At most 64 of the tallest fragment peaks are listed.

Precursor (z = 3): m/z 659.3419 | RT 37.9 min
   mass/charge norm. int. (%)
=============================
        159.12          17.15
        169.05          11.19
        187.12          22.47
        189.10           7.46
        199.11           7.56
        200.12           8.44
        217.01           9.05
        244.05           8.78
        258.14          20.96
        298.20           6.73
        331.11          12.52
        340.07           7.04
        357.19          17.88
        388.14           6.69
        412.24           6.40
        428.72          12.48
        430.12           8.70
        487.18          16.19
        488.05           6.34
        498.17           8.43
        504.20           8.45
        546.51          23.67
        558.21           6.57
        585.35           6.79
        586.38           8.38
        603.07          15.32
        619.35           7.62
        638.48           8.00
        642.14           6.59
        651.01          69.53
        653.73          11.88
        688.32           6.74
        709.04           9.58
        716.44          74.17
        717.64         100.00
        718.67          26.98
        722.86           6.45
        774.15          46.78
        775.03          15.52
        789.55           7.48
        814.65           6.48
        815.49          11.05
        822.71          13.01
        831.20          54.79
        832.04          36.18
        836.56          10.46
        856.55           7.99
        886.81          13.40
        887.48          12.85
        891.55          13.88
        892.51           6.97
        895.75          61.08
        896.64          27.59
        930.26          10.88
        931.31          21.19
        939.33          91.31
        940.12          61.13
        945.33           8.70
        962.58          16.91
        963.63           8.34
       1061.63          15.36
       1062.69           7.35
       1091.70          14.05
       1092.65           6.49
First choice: VSENINDLSLSMREIQK
ID confidence: 99%
Other contenders: none in contention
Mods: none; Monoisotopic mass: 1975.0044 Da; Mass error: -0.3 ppm; Intensity explained: 46%; Backbone bonds with an ion: 10 of 16; Organism: Ruminiclostridium cellulolyticum; Precursor neutral mass: 1975.004 Da
Peak identities:
  388.14 y3
  891.55 y7
  1091.70 y9
  546.51 y9^2+
  603.07 y10^2+
  717.64 y12^2+
  774.15 y13^2+
  831.20 y14^2+
  895.75 y15^2+
  939.33 y16^2+
  187.12 b2
  430.12 b4
  487.18 b9^2+
  258.14 y2-NH3
  930.26 y16-H2O^2+
  298.20 b3-H2O
  412.24 b4-H2O
  159.12 a2
  653.73 prec-H2O^3+
  892.51 y7 isotope
  1092.65 y9 isotope

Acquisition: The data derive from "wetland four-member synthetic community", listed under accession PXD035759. A four-species synthetic wetland community (cellulolytic fermenter, sulfate reducer, hydrogenotrophic and acetoclastic methanogens) was grown on cellulose for 7 days, with or without daily sulfate addition, to study cross-feeding and the response to sulfate intrusion. Enzyme used for proteolysis: trypsin. Precursors were fragmented using HCD; instrument: LTQ Orbitrap Elite. Fragment masses are of low resolution, good to about 0.5 m/z.